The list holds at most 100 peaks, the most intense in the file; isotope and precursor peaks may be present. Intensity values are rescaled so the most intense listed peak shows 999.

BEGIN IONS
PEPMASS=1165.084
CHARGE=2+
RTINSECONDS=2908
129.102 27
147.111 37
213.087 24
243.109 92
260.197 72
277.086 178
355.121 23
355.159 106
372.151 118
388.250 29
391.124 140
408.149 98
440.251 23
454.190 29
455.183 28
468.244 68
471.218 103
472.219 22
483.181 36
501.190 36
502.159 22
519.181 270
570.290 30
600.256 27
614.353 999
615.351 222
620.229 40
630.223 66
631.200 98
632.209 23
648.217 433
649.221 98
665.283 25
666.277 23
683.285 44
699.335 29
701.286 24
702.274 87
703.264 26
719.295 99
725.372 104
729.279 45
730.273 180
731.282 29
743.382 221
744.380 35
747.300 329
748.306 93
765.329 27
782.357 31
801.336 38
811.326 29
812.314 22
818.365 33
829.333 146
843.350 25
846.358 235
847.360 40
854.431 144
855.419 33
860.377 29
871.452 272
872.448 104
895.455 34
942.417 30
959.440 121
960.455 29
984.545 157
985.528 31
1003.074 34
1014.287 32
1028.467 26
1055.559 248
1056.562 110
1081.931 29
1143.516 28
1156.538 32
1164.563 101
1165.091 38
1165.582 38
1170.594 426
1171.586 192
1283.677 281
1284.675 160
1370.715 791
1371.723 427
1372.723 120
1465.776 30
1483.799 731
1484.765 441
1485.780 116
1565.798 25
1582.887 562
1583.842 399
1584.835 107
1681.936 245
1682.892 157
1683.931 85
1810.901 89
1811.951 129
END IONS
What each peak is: y(1)-H2O (129.10), y(1) (147.11), b(2)-CH4SO (213.09), internal-NQ (243.11), y(2) (260.20), b(2) (277.09), internal-QEP (355.16), internal-ENQ (372.15), y(3) (388.25), b(3) (391.12), b(4)-CH4SO (455.18), internal-IQEP (468.24), internal-NQEV (471.22), internal-NQEV 13C (472.22), internal-ENQE (501.19), b(4)-NH3 (502.16), b(4) (519.18), y(5) (614.35), y(5) 13C (615.35), a(5) (620.23), b(5)-H2O (630.22), b(5)-NH3 (631.20), b(5)-NH3 13C (632.21), b(5) (648.22), b(5) 13C (649.22), a(6) (719.30), y(6)-H2O (725.37), b(6)-H2O (729.28), b(6)-NH3 (730.27), b(6)-NH3 13C (731.28), y(6) (743.38), y(6) 13C (744.38), b(6) (747.30), b(6) 13C (748.31), a(7) (818.37), b(7)-NH3 (829.33), b(7) (846.36), b(7) 13C (847.36), y(7)-NH3 (854.43), y(7) (871.45), y(7) 13C (872.45), b(8)-NH3 (942.42), b(8) (959.44), y(8) (984.55), b(9)-H2O (1028.47), y(9) (1055.56), y(9) 13C (1056.56), y(10) (1170.59), y(11) (1283.68), y(11) 13C (1284.68), y(12) (1370.72), y(12) 13C (1371.72), y(12) 13C2 (1372.72), y(13)-H2O (1465.78), y(13) (1483.80), y(14) (1582.89), y(15) (1681.94)
Assignment: M(+15.99)ENQEVVLSIDAIQEPEQIK
Est. probability: 99%
Runners-up: none close
Molecular formula: C99H165N25O37S
Cleavages seen: 17 of 19
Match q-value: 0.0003
Observed mass: 2328.153 Da
Order not shown by the fragments: M1-E2, P16-E17

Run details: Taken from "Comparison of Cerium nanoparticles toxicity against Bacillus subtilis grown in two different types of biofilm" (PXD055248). Organism: Bacillus subtilis. Protease: trypsin. Acquisition instrument: Q Exactive.